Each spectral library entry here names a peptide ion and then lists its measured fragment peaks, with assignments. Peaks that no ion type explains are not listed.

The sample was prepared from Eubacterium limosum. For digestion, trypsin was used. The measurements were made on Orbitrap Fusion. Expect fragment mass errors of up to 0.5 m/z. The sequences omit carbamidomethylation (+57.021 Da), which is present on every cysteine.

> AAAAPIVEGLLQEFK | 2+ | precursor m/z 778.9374
ion 285.10: 26.8 b4
ion 405.34: 19.2 y3-H2O
ion 551.26: 18.4 y4
ion 594.37: 23.7 b7
ion 637.00: 62.5 y11++
ion 664.40: 20.2 y5
ion 723.41: 27.2 b8
ion 769.86: 33.4 p-H2O++
ion 834.58: 24.3 y7
ion 893.49: 19.7 b10
ion 963.73: 100.0 y8
ion 964.75: 74.7 y8 13C
ion 1006.72: 53.4 b11
ion 1007.62: 26.0 b11 13C
ion 1062.62: 18.3 y9
ion 1134.76: 33.7 b12
ion 1272.76: 73.4 y11
ion 1273.84: 73.2 y11 13C
ion 1411.02: 20.6 b14
ion 1411.92: 21.3 b14 13C
Est. probability: 99%